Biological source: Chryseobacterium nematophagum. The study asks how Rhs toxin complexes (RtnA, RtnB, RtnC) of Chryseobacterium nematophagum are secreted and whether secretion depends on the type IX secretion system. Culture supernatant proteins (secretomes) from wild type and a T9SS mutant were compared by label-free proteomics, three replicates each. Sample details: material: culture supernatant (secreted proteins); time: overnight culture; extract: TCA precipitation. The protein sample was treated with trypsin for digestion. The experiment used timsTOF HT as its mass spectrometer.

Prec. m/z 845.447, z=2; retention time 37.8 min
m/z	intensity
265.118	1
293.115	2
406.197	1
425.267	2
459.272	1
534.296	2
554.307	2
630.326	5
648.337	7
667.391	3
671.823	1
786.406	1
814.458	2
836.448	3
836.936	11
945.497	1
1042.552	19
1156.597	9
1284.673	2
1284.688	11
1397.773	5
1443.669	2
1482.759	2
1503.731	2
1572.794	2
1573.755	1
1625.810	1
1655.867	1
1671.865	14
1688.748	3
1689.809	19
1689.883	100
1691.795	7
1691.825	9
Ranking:
1) EYIKNPMFIEIHR, very strong, 99%
Theoretical neutral mass: 1688.8708 Da
Cleavages seen: 9 of 12
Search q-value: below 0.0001
From protein: Gfo/Idh/MocA family oxidoreductase (D1632_12920, A0A3M7L8P5)
Protein positions: 131-143
Order taken from the database: E1-Y2, I11-R13
Ions assigned:
265.118	1	a2
293.115	2	b2
406.197	1	b3
425.267	2	y3
459.272	1	?
534.296	2	b4
554.307	2	y4
630.326	5	b5-H2O
648.337	7	b5
667.391	3	y5
671.823	1	?
786.406	1	?
814.458	2	y6
836.448	3	precursor-H2O 2+
836.936	11	precursor-NH3 2+
945.497	1	y7
1042.552	19	y8
1156.597	9	y9
1284.673	2	?
1284.688	11	y10
1397.773	5	y11
1443.669	2	?
1482.759	2	?
1503.731	2	?
1572.794	2	?
1573.755	1	?
1625.810	1	?
1655.867	1	?
1671.865	14	?
1688.748	3	?
1689.809	19	?
1689.883	100	precursor
1691.795	7	?
1691.825	9	?